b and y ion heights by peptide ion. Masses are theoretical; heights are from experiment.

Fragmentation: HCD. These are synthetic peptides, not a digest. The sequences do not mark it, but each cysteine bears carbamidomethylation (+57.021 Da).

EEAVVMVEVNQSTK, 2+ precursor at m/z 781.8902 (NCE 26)
[147.113,4] "y1";[248.160,1] "y2";[259.092,14] "b2";[330.130,43] "b3";[335.193,6] "y3";
[429.198,38] "b4";[463.251,5] "y4";[528.266,17] "b5";[577.294,15] "y5";[659.307,15] "b6";
[676.362,17] "y6";[758.375,5] "b7";[805.405,49] "y7";[887.418,5] "b8";[904.473,55] "y8";
[1035.514,100] "y9";[1134.582,91] "y10";[1233.651,12] "y11";[1304.688,8] "y12"

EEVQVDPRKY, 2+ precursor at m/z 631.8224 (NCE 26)
[182.081,1] "y1";[259.092,27] "b2";[310.176,1] "y2";[339.682,1] "y5 2+";[358.161,9] "b3";
[389.216,1] "y6 2+";[453.246,10] "y7 2+";[466.277,1] "y3";[486.219,10] "b4";[502.780,38] "y8 2+";
[541.285,4] "b9 2+";[563.330,100] "y4";[567.301,9] "y9 2+";[585.288,5] "b5";[678.357,18] "y5";
[700.315,7] "b6";[777.425,20] "y6";[905.484,25] "y7";[953.469,1] "b8";[1004.552,9] "y8"

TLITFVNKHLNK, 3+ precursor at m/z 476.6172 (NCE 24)
[147.113,1] "y1";[215.139,26] "b2";[261.156,1] "y2";[328.223,1] "b3";[426.756,1] "y7 2+";
[459.276,12] "b8 2+";[500.290,9] "y8 2+";[511.299,3] "y4";[550.814,33] "y9 2+";[607.356,100] "y10 2+";
[663.898,8] "y11 2+";[753.437,3] "y6";[852.505,4] "y7";[999.573,3] "y8"

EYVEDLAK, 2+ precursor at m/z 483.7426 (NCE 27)
[147.113,10] "y1";[218.150,14] "y2";[293.113,8] "b2";[331.234,11] "y3";[337.690,27] "y6 2+";
[392.182,1] "b3";[419.221,3] "y7 2+";[446.261,34] "y4";[575.304,100] "y5";[674.372,68] "y6";
[837.435,3] "y7"

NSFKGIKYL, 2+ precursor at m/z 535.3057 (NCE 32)
[132.102,18] "y1";[202.082,47] "b2";[295.165,100] "y2";[349.151,36] "b3";[361.234,7] "y6 2+";
[388.227,4] "b7 2+";[423.260,36] "y3";[434.768,11] "y7 2+";[469.758,46] "b8 2+";[477.246,10] "b4";
[478.284,28] "y8 2+";[534.267,34] "b5";[536.344,5] "y4";[593.366,34] "y5";[647.351,73] "b6";
[721.461,42] "y6";[775.446,34] "b7";[868.529,26] "y7";[938.509,5] "b8";[955.561,9] "y8"

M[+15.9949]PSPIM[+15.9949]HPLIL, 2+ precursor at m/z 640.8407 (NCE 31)
[132.102,11] "y1";[245.095,100] "b2";[245.186,29] "y2";[332.127,36] "b3";[358.270,2] "y3";
[413.683,26] "b7 2+";[455.323,33] "y4";[462.209,16] "b8 2+";[475.281,7] "y8 2+";[518.751,71] "b9 2+";
[542.264,4] "b5";[567.323,10] "y10 2+";[575.293,29] "b10 2+";[592.382,11] "y5";[689.300,10] "b6";
[739.417,12] "y6";[826.359,38] "b7";[852.501,3] "y7";[949.554,54] "y8";[1036.586,22] "y9";
[1133.639,11] "y10"

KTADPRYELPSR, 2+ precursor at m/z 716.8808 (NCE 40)
[175.119,12] "y1";[230.150,1] "b2";[262.151,1] "y2";[301.187,1] "b3";[359.204,5] "y3";
[416.214,2] "b4";[460.751,2] "y7 2+";[472.288,9] "y4";[509.277,100] "y8 2+";[513.267,1] "b5";
[601.330,3] "y5";[652.833,1] "y11 2+";[764.394,11] "y6";[832.431,1] "b7";[961.474,1] "b8";
[1017.548,1] "y8";[1074.558,1] "b9"

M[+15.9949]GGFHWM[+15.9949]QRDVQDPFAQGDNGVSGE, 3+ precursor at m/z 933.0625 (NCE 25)
[148.060,40] "y1";[205.082,32] "y2";[292.114,83] "y3";[391.182,11] "y4";[562.247,8] "y6";
[734.295,39] "y8";[753.324,27] "b12 2+";[810.838,80] "b13 2+";[859.364,12] "b14 2+";[862.354,36] "y9";
[895.901,14] "y17 2+";[968.417,70] "b16 2+";[1032.446,61] "b17 2+";[1033.448,100] "y19 2+";[1118.470,12] "b19 2+";
[1175.492,9] "b20 2+";[1204.003,12] "b21 2+";[1253.537,55] "b22 2+"

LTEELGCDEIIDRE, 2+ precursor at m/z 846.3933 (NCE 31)
[148.060,1] "y1";[215.139,17] "b2";[304.162,27] "y2";[344.182,6] "b3";[419.188,18] "y3";
[473.224,21] "b4";[525.232,1] "y8 2+";[532.273,25] "y4";[553.743,1] "y9 2+";[586.308,3] "b5";
[610.285,2] "y10 2+";[643.330,1] "b6";[645.357,14] "y5";[774.399,19] "y6";[803.360,1] "b7";
[889.426,16] "y7";[918.387,1] "b8";[1047.430,1] "b9";[1049.457,20] "y8";[1106.478,100] "y9";
[1219.562,38] "y10";[1348.605,17] "y11";[1477.647,12] "y12";[1578.695,3] "y13"

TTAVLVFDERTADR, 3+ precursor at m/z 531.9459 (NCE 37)
[175.119,56] "y1";[181.095,1] "y3 2+";[203.103,26] "b2";[274.140,13] "b3";[290.146,3] "y2";
[309.670,16] "y5 2+";[361.183,5] "y3";[373.208,6] "b4";[374.191,100] "y6 2+";[431.704,6] "y7 2+";
[462.231,11] "y4";[486.292,1] "b5";[505.239,19] "y8 2+";[554.773,47] "y9 2+";[611.315,90] "y10 2+";
[618.332,1] "y5";[660.849,53] "y11 2+";[696.367,78] "y12 2+";[746.891,8] "y13 2+";[747.374,8] "y6";
[1009.470,2] "y8";[1108.538,1] "y9"

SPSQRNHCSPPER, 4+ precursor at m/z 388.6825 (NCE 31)
[175.119,59] "y1";[185.092,8] "b2";[249.637,34] "y4 2+";[304.162,15] "y2";[401.214,97] "y3";
[404.196,6] "b7 2+";[441.698,11] "y7 2+";[484.212,11] "b8 2+";[488.897,12] "y12 3+";[498.267,100] "y4";
[585.299,36] "y5";[684.315,12] "y11 2+";[745.330,20] "y6"

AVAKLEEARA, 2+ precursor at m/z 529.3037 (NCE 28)
[171.113,26] "b2";[242.150,10] "b3";[246.156,2] "y2";[317.193,24] "y3";[370.245,7] "b4";
[408.732,42] "y7 2+";[444.251,100] "y8 2+";[446.236,11] "y4";[483.329,14] "b5";[484.780,11] "b9 2+";
[493.785,37] "y9 2+";[575.278,40] "y5";[612.372,4] "b6";[688.362,58] "y6";[741.414,6] "b7";
[812.451,1] "b8";[816.457,14] "y7";[887.495,24] "y8";[986.563,1] "y9"

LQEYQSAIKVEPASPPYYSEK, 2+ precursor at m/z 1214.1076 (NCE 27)
[147.113,1] "y1";[242.150,9] "b2";[276.155,3] "y2";[363.187,17] "y3";[371.193,11] "b3";
[526.251,14] "y4";[534.256,7] "b4";[662.314,8] "b5";[689.314,4] "y5";[749.346,6] "b6";
[786.367,11] "y6";[820.384,13] "b7";[883.420,100] "y7";[933.468,22] "b8";[947.483,7] "y17 2+";
[970.452,20] "y8";[1029.015,15] "y18 2+";[1033.017,3] "b18 2+";[1041.489,3] "y9";[1061.563,6] "b9";
[1093.536,13] "y19 2+";[1138.542,73] "y10";[1141.055,5] "b20 2+";[1157.566,3] "y20 2+";[1160.631,37] "b10";
[1267.584,35] "y11";[1289.674,53] "b11";[1366.652,25] "y12";[1457.763,6] "b13";[1494.747,34] "y13";
[1544.796,33] "b14";[1607.832,11] "y14";[1678.869,4] "y15";[1765.901,8] "y16";[1893.959,3] "y17";
[1901.964,4] "b17"